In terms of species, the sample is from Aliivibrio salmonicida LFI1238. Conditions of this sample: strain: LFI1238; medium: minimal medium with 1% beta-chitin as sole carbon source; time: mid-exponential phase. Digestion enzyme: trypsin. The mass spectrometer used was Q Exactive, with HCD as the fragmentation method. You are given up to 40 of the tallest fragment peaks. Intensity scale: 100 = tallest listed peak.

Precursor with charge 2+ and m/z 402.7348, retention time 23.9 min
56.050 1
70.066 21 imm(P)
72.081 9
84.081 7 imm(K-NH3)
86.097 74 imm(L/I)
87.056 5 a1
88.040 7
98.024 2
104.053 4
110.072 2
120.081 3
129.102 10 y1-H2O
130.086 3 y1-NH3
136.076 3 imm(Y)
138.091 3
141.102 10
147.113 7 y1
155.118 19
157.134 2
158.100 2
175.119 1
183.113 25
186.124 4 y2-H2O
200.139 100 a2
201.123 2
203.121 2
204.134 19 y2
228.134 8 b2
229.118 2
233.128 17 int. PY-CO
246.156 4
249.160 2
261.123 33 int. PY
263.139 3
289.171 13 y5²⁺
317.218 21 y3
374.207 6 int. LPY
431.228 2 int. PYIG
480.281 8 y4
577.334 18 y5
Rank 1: NLPYIGK (prob. 99%)
Modified residues: none | Monoisotopic mass: 803.4541 Da | Precursor error: +1.1 ppm | Explained intensity: 79% | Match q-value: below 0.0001 | From protein: Hypoxanthine phosphoribosyltransferase (hpt, B6ELF0) | Residues: 165-171 | Organism: Aliivibrio salmonicida | Precursor neutral mass: 803.455 Da